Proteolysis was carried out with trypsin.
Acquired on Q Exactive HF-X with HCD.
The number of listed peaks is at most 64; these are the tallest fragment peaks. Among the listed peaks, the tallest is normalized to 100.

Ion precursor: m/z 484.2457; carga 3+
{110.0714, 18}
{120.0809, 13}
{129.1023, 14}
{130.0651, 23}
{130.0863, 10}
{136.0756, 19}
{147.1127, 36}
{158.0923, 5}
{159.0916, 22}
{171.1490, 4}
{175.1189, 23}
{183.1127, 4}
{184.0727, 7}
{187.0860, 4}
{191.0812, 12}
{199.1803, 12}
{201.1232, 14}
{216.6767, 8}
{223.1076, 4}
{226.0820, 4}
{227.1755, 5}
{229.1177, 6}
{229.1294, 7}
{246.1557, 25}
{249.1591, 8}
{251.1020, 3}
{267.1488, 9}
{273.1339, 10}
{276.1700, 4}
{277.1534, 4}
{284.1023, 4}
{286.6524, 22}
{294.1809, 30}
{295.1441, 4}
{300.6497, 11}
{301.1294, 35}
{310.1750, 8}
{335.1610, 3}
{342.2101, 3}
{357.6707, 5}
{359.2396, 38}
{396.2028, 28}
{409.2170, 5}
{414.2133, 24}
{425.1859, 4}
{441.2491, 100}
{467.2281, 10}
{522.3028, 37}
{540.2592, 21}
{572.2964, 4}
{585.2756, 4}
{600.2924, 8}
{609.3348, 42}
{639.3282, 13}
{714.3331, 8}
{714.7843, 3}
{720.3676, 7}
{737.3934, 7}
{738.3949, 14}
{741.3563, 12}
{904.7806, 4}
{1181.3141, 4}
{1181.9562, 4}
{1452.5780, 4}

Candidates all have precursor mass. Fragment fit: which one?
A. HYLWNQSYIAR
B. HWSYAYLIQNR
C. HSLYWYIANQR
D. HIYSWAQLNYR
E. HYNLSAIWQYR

A.

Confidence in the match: near certain, 99%
Explained peaks: [(175.1189, "y(1)"), (246.1557, "y(2)"), (359.2396, "y(3)"), (522.3028, "y(4)"), (609.3348, "y(5)"), (737.3934, "y(6)"), (301.1294, "b(2)"), (414.2133, "b(3)"), (600.2924, "b(4)"), (300.6497, "b(4)^2+"), (714.3331, "b(5)"), (357.6707, "b(5)^2+"), (158.0923, "y(1)-NH3"), (229.1294, "y(2)-NH3"), (342.2101, "y(3)-NH3"), (720.3676, "y(6)-NH3"), (396.2028, "b(3)-H2O"), (273.1339, "a(2)"), (572.2964, "a(4)"), (223.1076, "SY-CO internal"), (249.1591, "YL-CO internal"), (251.1020, "SY internal"), (277.1534, "YL internal"), (110.0714, "immonium H"), (136.0756, "immonium Y"), (159.0916, "immonium W")]